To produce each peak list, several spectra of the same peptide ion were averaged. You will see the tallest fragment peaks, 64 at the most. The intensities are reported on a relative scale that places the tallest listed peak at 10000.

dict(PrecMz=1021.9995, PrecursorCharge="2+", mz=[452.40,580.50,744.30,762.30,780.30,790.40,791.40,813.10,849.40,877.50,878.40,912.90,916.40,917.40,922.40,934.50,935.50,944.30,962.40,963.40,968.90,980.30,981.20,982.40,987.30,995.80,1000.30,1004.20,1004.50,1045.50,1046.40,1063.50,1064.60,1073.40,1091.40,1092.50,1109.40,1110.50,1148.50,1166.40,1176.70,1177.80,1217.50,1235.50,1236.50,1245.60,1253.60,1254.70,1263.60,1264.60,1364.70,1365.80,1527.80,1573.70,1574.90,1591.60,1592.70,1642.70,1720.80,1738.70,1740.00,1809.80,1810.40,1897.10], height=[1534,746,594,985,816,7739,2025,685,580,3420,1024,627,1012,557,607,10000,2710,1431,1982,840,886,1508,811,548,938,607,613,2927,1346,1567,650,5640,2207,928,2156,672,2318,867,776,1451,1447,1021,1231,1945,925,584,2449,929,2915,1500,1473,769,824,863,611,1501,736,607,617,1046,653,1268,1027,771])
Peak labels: {"y4": 452.40, "y7 +PLQ": 790.40, "y8 +S": 877.50, "y9 +G": 934.50, "y10 +E": 1063.50, "y11 +L": 1176.70, "y12 +S": 1263.60, "y13 +T": 1364.70, "y14 +Y": 1527.80, "y15 +D": 1642.70, "y17(2+) +AE": 922.40, "b7": 780.30, "b9 +SL": 980.30, "b10 +E": 1109.40, "b11 +G": 1166.40, "b12 +S": 1253.60, "b15 +PLQ": 1591.60, "b16 +F": 1738.70, "b17 +A": 1809.80, "y9-H2O": 916.40, "y10-H2O": 1045.50, "y12-H2O": 1245.60, "y15-H2O(2+)": 813.10, "y17-H2O(2+)": 912.90, "b7-H2O": 762.30, "b8-H2O": 849.40, "b9-H2O": 962.40, "b10-H2O": 1091.40, "b11-H2O": 1148.50, "b12-H2O": 1235.50, "b15-H2O": 1573.70, "b16-H2O": 1720.80, "y7 isotope": 791.40, "y8 isotope": 878.40, "y9 isotope": 935.50, "b9-H2O isotope": 963.40, "b9 isotope": 981.20, "y10 isotope": 1064.60, "b10-H2O isotope": 1092.50, "b10 isotope": 1110.50, "y11 isotope": 1177.80, "b12-H2O isotope": 1236.50, "b12 isotope": 1254.70, "y12 isotope": 1264.60, "y13 isotope": 1365.80, "b15 isotope": 1592.70}
Best candidate: SLAEDYTSLEGSPLQFASK (near certain, 99%)
Theoretical neutral mass: 2041.9844 Da
Share of listed intensity explained: 82%
Backbone bonds with an ion: 13 of 18
From protein: Exocyst complex component exo70 (exo70, Q10339)
Location: 112-130

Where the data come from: This sample is of Schizosaccharomyces pombe origin. The experiment used CID for fragmentation. Fragment m/z values are accurate only to about 0.5.